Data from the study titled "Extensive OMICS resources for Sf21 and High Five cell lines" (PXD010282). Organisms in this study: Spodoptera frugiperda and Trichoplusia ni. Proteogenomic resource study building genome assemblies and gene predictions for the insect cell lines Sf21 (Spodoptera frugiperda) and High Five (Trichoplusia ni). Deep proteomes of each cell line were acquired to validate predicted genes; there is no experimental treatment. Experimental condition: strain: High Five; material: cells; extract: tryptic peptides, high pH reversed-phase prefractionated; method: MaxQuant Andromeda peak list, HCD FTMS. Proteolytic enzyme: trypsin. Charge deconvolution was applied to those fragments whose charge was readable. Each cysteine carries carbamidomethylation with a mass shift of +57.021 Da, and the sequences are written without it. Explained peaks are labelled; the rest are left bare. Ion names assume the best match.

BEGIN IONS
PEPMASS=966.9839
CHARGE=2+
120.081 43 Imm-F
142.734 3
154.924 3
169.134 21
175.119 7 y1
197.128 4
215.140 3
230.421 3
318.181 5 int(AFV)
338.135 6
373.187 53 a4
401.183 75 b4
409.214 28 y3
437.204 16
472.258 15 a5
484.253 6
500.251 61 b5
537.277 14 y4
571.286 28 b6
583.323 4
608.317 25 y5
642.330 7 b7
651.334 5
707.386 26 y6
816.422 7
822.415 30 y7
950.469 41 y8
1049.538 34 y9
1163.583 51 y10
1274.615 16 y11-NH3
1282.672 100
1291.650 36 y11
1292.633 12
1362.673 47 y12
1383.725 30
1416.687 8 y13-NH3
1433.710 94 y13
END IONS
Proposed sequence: (-17.03)-QAAFVAAQNVQDVAQSFR - 0.99
Chemical formula: C85H129N25O27
Mass error: +2.2 ppm
Bonds covered: 13 of 17
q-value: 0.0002
From protein: Survival of motor neuron-related-splicing factor 30 (LOC113508535, A0A7E5X4V4)
Taxon: Trichoplusia ni
Measured neutral mass: 1931.953 Da